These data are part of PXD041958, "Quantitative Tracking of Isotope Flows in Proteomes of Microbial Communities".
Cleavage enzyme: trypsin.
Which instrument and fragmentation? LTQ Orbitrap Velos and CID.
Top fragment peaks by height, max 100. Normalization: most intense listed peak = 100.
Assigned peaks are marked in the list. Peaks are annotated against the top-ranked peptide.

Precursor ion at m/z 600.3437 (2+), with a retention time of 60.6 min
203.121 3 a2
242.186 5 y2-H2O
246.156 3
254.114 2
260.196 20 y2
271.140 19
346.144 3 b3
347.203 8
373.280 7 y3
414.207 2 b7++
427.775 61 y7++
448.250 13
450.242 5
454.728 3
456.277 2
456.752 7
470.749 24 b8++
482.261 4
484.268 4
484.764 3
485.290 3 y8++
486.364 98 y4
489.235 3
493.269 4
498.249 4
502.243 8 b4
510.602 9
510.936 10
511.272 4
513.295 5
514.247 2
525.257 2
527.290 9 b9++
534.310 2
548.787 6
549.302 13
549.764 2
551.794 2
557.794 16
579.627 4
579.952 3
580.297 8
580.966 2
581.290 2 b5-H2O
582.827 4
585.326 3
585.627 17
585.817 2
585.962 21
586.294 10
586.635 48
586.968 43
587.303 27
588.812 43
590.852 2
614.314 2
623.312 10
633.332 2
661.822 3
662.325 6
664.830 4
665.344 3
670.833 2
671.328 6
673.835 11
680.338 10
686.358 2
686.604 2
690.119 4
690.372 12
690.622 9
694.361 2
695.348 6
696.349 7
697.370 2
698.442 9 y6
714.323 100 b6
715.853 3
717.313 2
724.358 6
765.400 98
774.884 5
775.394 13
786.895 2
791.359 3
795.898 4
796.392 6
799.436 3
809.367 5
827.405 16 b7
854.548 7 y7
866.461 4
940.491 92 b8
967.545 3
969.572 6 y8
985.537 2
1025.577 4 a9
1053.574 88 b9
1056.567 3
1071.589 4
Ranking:
* MVDRPN(+0.98)LLIK - 0.99
Chemical formula: C53H94N14O15S | Explained intensity: 46% | Precursor neutral mass: 1198.673 Da | Residues the ladder does not order: M1-V2, P5-N6